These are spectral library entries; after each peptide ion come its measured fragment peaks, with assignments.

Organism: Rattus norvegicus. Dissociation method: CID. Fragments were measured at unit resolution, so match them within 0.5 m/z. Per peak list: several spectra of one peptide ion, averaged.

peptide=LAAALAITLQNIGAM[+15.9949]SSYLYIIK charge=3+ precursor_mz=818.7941
```text
productMz = 373.4, i = 16
productMz = 412.3, i = 9
productMz = 511.0, i = 22, ion = b6
productMz = 536.3, i = 28, ion = y4
productMz = 552.8, i = 12
productMz = 567.2, i = 10, ion = y9^2+
productMz = 594.1, i = 14
productMz = 602.9, i = 11, ion = y10^2+
productMz = 622.8, i = 10
productMz = 624.3, i = 58, ion = b7
productMz = 625.2, i = 30, ion = b7 M+1
productMz = 661.4, i = 18, ion = b14^2+
productMz = 688.1, i = 9, ion = y12^2+
productMz = 705.4, i = 11
productMz = 725.2, i = 20, ion = b8
productMz = 734.9, i = 44, ion = b15^2+
productMz = 735.8, i = 16
productMz = 736.3, i = 25
productMz = 745.0, i = 26, ion = y13^2+
productMz = 778.3, i = 12, ion = b16^2+
productMz = 797.5, i = 12
productMz = 800.3, i = 25
productMz = 801.5, i = 10
productMz = 804.3, i = 9
productMz = 807.2, i = 11
productMz = 810.0, i = 8
productMz = 838.1, i = 8
productMz = 856.6, i = 11
productMz = 865.6, i = 29, ion = y15^2+
productMz = 873.7, i = 9
productMz = 894.8, i = 36
productMz = 897.2, i = 11
productMz = 899.8, i = 14
productMz = 900.5, i = 10
productMz = 903.3, i = 9, ion = b18^2+
productMz = 907.5, i = 29
productMz = 915.7, i = 69, ion = y16^2+
productMz = 916.8, i = 22
productMz = 918.5, i = 11
productMz = 950.6, i = 12
productMz = 960.0, i = 74, ion = b19^2+
productMz = 972.6, i = 27, ion = y17^2+
productMz = 973.7, i = 9
productMz = 986.5, i = 29, ion = y8
productMz = 1008.3, i = 16, ion = y18^2+
productMz = 1008.7, i = 9
productMz = 1011.6, i = 9
productMz = 1041.3, i = 49, ion = b20^2+
productMz = 1043.0, i = 14
productMz = 1080.3, i = 11
productMz = 1089.3, i = 11
productMz = 1097.8, i = 46, ion = b21^2+
productMz = 1098.5, i = 30
productMz = 1134.6, i = 8
productMz = 1146.1, i = 13
productMz = 1154.5, i = 100, ion = b22^2+
productMz = 1155.2, i = 39
productMz = 1155.5, i = 40
productMz = 1174.9, i = 11
productMz = 1193.5, i = 27, ion = b12
productMz = 1194.5, i = 15, ion = b12 M+1
productMz = 1250.5, i = 17, ion = b13
productMz = 1261.5, i = 40, ion = y11
productMz = 1262.2, i = 13
```
Assignment confidence: secure, 99%

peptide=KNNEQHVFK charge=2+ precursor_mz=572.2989
```text
productMz = 276.2, i = 5, ion = y2-H2O
productMz = 294.2, i = 12, ion = y2
productMz = 295.3, i = 2
productMz = 376.2, i = 4
productMz = 393.3, i = 4, ion = y3
productMz = 411.8, i = 3
productMz = 417.2, i = 3
productMz = 425.7, i = 9, ion = b7^2+
productMz = 426.4, i = 2
productMz = 443.3, i = 6
productMz = 444.3, i = 2
productMz = 451.4, i = 2
productMz = 468.3, i = 2
productMz = 469.3, i = 2, ion = b4-NH3
productMz = 472.5, i = 2
productMz = 476.7, i = 2
productMz = 482.5, i = 2
productMz = 485.5, i = 4
productMz = 486.3, i = 3
productMz = 490.7, i = 7
productMz = 491.4, i = 3
productMz = 494.4, i = 3
productMz = 499.5, i = 22, ion = b8^2+ or y8-H2O^2+
productMz = 500.4, i = 4
productMz = 508.4, i = 40, ion = y8^2+
productMz = 509.3, i = 2
productMz = 512.3, i = 2
productMz = 520.7, i = 2
productMz = 530.3, i = 5, ion = y4
productMz = 536.7, i = 2
productMz = 537.4, i = 2
productMz = 546.5, i = 3
productMz = 549.7, i = 2
productMz = 551.0, i = 2
productMz = 553.4, i = 6
productMz = 554.6, i = 17
productMz = 555.5, i = 16
productMz = 563.7, i = 100, ion = parent-H2O^2+
productMz = 564.4, i = 22
productMz = 614.3, i = 2, ion = b5
productMz = 640.4, i = 2
productMz = 641.4, i = 3, ion = y5-NH3
productMz = 658.4, i = 7, ion = y5
productMz = 659.5, i = 2, ion = y5 M+1
productMz = 722.4, i = 4
productMz = 734.4, i = 3, ion = b6-NH3
productMz = 751.4, i = 8, ion = b6
productMz = 752.4, i = 2, ion = b6 M+1
productMz = 787.5, i = 4, ion = y6
productMz = 794.3, i = 2
productMz = 832.5, i = 2, ion = b7-H2O
productMz = 833.4, i = 7, ion = b7-NH3
productMz = 834.5, i = 3, ion = b7-NH3 M+1
productMz = 850.4, i = 29, ion = b7
productMz = 851.4, i = 10, ion = b7 M+1
productMz = 869.4, i = 2
productMz = 901.4, i = 7, ion = y7
productMz = 902.4, i = 3, ion = y7 M+1
productMz = 980.5, i = 4, ion = b8-NH3
productMz = 981.4, i = 2, ion = b8-NH3 M+1
productMz = 997.5, i = 15, ion = b8
productMz = 998.5, i = 9
productMz = 1015.5, i = 25, ion = y8
productMz = 1016.5, i = 11, ion = y8 M+1
```
Assignment confidence: secure, 99%